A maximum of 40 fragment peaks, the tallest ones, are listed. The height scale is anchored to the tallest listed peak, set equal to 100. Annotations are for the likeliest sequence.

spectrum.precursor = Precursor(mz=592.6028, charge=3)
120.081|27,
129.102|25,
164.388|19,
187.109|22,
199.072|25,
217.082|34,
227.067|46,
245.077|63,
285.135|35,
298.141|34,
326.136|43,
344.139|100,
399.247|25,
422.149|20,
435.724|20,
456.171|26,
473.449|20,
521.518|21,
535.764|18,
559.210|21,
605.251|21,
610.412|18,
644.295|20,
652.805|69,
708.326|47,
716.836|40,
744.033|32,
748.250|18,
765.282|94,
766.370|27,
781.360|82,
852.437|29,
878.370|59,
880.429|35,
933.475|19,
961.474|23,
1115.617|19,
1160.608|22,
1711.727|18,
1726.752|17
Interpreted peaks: 605.25 is y5, 765.28 is y6, 878.37 is y7, 652.81 is y11(2+), 766.37 is y13(2+), 245.08 is b2, 716.84 is b12(2+), 748.25 is y6-NH3, 644.30 is y11-NH3(2+), 227.07 is b2-H2O, 326.14 is b3-H2O, 781.36 is b7-H2O, 880.43 is b8-H2O, 708.33 is b12-NH3(2+), 217.08 is a2, 285.14 is int(FH), 422.15 is int(C[+57.0215]NF), 559.21 is int(C[+57.0215]NFH), 120.08 is imm. F
Best hit: EDVQGRNVLC[+57.0215]NFHGM
P(correct): 99%
Modifications: carbamidomethylation on C10
Molecular formula: C73H114N24O24S2
Calculated monoisotopic mass: 1774.7879 Da
Error: -0.8 ppm
Matched intensity: 59%
Backbone bonds with an ion: 6 of 14
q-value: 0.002
Cleavage: one end was not made by the enzyme
Residues whose order the peaks leave open: E1-D2, V3-Q4, G5-V8, N11-F12, H13-M15

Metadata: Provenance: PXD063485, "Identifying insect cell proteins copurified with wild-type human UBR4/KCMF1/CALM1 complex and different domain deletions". The sample material stems from Trichoplusia ni. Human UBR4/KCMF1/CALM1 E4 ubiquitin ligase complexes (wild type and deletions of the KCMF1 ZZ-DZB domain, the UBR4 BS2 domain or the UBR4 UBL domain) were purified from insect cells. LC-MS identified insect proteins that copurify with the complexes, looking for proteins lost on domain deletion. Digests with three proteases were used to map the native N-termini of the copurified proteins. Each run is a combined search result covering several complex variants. Conditions of this sample: strain: High Five cells; material: purified recombinant human UBR4/KCMF1/CALM1 complex with copurified insect proteins; extract: HisTrap affinity and size-exclusion purification. Proteins were cut into peptides with Asp-N. Fragmentation by HCD; spectra measured on Orbitrap Exploris 480.